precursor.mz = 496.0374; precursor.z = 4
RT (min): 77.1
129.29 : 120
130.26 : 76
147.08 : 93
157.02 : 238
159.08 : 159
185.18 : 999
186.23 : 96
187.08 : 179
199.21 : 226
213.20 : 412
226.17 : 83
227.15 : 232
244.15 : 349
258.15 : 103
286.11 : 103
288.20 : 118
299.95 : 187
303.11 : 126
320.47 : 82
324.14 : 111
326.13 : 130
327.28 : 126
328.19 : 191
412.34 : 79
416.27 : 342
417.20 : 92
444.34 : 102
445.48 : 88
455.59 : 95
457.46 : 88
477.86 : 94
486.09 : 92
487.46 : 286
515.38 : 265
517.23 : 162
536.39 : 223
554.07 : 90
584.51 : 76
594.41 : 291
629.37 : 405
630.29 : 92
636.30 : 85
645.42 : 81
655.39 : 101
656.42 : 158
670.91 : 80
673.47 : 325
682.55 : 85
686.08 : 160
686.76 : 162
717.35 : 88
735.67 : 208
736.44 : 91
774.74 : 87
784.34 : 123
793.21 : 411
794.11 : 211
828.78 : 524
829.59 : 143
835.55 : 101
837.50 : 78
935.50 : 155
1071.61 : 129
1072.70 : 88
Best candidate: LVLADVLWHVQATYKPK
Conf.: very high
Competing matches: none close
Share of listed intensity explained: 50%
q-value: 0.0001
Taxon: Methylorubrum extorquens
Stretches of unproven order: L1-V2, H9-V10, Q11-A12, T13-K15
Peak labels:
y1+ 147.08
imm(W) 159.08
a2+ 185.18
b2+ 213.20
y2-H2O+ 226.17
y2-NH3+ 227.15
y2+ 244.15
b3+ 326.13
b9-H2O++ 515.38
y4-H2O+ 517.23
y9++ 536.39
y15-H2O+++ 584.51
y10++ 629.37
y5+ 636.30
b12++ 673.47
y11++ 686.08
y12++ 735.67
y13++ 793.21
y14++ 828.78
y7+ 835.55
y9+ 1071.61
y9+ M+1 1072.70

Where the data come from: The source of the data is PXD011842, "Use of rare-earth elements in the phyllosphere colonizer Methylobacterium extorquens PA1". Sample from Methylorubrum extorquens PA1. Experimental condition: strain: PA1; material: bacterial cells; setting: in planta (Arabidopsis thaliana phyllosphere). Proteins were cut into peptides with trypsin. Which instrument and fragmentation? Orbitrap Fusion and HCD. Fragment masses are of low resolution, good to about 0.5 m/z.